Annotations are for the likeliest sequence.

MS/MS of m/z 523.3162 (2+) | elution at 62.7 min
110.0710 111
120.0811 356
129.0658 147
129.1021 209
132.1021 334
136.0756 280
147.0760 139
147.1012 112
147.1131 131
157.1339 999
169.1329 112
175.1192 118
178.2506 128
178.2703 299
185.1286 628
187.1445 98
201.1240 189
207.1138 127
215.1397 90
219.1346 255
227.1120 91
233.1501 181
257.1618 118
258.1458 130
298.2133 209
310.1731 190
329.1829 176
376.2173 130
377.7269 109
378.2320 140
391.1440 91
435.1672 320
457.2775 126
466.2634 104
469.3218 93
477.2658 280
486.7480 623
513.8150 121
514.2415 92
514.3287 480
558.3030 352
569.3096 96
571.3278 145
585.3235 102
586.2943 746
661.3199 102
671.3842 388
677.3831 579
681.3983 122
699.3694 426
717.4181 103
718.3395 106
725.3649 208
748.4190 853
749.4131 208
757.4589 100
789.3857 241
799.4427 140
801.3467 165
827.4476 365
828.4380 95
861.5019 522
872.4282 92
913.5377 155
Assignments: y1 +K (147.11); y3 +TQ (376.22); y4 +T (477.27); y6 +SL (677.38); y7 +A (748.42); y8 +L (861.50); b2 +AL (185.13); b3 +L (298.21); y1-H2O (129.10); y2-H2O (257.16); y2-NH3 (258.15); a2 (157.13)
Matches: {"ALLASLTTQK": "99%"}
Chemical formula: C46H84N12O15; Calculated mass: 1044.6179 Da; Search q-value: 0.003; Observed mass: 1044.618 Da; Stretches of unproven order: A1-L2, S5-L6, T8-Q9

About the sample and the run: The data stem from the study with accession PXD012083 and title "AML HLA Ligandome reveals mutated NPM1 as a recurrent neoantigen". The biological source of the sample is Homo sapiens. Sample details: clinical group: acute myeloid leukemia; extract: HLA-bound peptides (immunoprecipitation). The peptides under study were measured in the absence of a protease digestion step. Fragmentation was carried out by HCD.